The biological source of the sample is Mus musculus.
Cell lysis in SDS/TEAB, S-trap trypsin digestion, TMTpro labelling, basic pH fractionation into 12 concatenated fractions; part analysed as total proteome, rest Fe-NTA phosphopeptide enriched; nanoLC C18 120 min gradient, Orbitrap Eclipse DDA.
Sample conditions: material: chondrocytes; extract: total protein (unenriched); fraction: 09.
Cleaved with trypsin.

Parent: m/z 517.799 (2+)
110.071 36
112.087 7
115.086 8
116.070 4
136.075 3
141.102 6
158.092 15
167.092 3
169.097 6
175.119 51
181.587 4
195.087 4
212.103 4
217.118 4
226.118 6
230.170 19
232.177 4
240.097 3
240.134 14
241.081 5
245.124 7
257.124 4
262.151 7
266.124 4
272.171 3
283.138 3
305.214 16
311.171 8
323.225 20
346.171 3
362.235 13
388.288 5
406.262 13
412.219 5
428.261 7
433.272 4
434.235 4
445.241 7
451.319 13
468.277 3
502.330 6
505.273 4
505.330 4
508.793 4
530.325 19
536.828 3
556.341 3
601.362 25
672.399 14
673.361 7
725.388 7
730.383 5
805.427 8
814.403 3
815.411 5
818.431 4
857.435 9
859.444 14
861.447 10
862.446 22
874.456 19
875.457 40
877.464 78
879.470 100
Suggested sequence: (+304.21)-GPAAATSR
Posterior probability: 99%
Chemical formula: C37[13C]7H76N12[15N]2O14
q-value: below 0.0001
Protein's organism: Mus musculus
Residues the ladder does not order: P2-A3
Ions assigned:
mz,ion
112.087,immonium R-NH3
158.092,y1-NH3
175.119,y1
240.134,internal PAA
245.124,y2-NH3
262.151,y2
305.214,tag ion
311.171,internal PAAA
346.171,y3-NH3
362.235,b1
412.219,internal PAAAT
434.235,y4
502.330,a3
505.273,y5
508.793,precursor-H2O++
530.325,b3
601.362,b4
672.399,b5
673.361,y7